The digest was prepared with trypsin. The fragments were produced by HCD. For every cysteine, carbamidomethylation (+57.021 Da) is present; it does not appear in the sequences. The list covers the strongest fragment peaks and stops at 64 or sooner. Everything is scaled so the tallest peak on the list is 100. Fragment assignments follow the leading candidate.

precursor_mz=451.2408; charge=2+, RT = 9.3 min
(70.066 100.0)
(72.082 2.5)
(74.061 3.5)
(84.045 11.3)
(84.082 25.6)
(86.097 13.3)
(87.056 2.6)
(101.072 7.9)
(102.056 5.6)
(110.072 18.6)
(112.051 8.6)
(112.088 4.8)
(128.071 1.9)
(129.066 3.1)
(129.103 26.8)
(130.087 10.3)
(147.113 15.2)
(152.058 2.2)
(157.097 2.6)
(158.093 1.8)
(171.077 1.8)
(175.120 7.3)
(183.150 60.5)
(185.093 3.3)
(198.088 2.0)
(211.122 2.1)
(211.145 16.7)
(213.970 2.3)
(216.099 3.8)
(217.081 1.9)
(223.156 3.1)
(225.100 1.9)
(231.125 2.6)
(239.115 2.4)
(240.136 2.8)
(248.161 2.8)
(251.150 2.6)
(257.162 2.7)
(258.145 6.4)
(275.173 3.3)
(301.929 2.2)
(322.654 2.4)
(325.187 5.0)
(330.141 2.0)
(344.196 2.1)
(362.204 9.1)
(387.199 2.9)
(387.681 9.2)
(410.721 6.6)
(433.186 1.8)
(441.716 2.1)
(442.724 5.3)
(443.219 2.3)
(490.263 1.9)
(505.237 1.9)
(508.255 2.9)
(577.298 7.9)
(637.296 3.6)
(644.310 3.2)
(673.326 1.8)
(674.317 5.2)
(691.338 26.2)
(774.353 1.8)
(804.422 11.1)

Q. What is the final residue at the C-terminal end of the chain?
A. The residue is lysine (K).

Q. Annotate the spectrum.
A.
- y1 +K, 147.113
- y2 +Q, 275.173
- y3 +S, 362.204
- y4 +Q, 490.263
- y5 +S, 577.298
- y6 +N, 691.338
- y7 +L, 804.422
- b2 +PL, 211.145
- b3 +N, 325.187
- y1-H2O, 129.103
- y1-NH3, 130.087
- y2-H2O, 257.162
- y2-NH3, 258.145
- y3-H2O, 344.196
- y6-H2O, 673.326
- y6-NH3, 674.317
- a2, 183.150
- precursor-NH3^2, 442.724
- internal SQ-H2O, 198.088
- internal SQ, 216.099
- internal NSQ, 330.141
- Imm-P, 70.066
- Imm-Q-NH3, 84.045
- Imm-K-NH3, 84.082
- Imm-L/I, 86.097
- Imm-N, 87.056
- Imm-Q, 101.072

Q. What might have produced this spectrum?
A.
1. PLNSQSQK	0.99

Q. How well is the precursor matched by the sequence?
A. Compared with the calculated m/z (451.2405), the error amounts to +0.6 ppm.

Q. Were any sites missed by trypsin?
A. Missed cleavages: none.

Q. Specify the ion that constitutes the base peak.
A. The ion Imm-P gives the peak at m/z 70.066; it corresponds to the immonium ion of proline.

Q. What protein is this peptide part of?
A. Mediator of DNA damage checkpoint protein 1 (MDC1, Q14676), residues 1052 to 1059.